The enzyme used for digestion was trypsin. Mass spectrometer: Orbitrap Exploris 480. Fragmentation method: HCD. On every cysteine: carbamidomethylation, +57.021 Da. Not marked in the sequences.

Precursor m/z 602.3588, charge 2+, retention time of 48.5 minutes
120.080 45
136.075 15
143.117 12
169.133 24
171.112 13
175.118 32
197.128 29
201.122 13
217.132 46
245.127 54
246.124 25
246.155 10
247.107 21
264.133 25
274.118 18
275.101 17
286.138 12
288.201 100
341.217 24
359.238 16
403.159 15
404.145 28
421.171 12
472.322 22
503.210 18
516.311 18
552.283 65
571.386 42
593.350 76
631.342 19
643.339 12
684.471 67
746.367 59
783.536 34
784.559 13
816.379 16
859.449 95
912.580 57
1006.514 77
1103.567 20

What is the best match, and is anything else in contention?
1) QYEVLVLLAR - very high, 99%

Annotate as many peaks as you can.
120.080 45 none
136.075 15 imm(Y)
143.117 12 none
169.133 24 none
171.112 13 none
175.118 32 y1
197.128 29 none
201.122 13 none
217.132 46 none
245.127 54 none
246.124 25 none
246.155 10 y2
247.107 21 none
264.133 25 a2
274.118 18 b2-H2O
275.101 17 b2-NH3
286.138 12 none
288.201 100 none
341.217 24 none
359.238 16 y3
403.159 15 b3-H2O
404.145 28 b3-NH3
421.171 12 b3
472.322 22 y4
503.210 18 b4-NH3
516.311 18 none
552.283 65 none
571.386 42 y5
593.350 76 precursor-H2O(2+)
631.342 19 none
643.339 12 none
684.471 67 y6
746.367 59 none
783.536 34 y7
784.559 13 none
816.379 16 none
859.449 95 none
912.580 57 y8
1006.514 77 none
1103.567 20 none

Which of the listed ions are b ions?
b3.

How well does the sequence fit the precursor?
Calculated m/z 602.3584 implies an error of +0.6 ppm.

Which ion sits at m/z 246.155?
The ion y2 accounts for m/z 246.155: the last 2 residues (AR), charge 1+.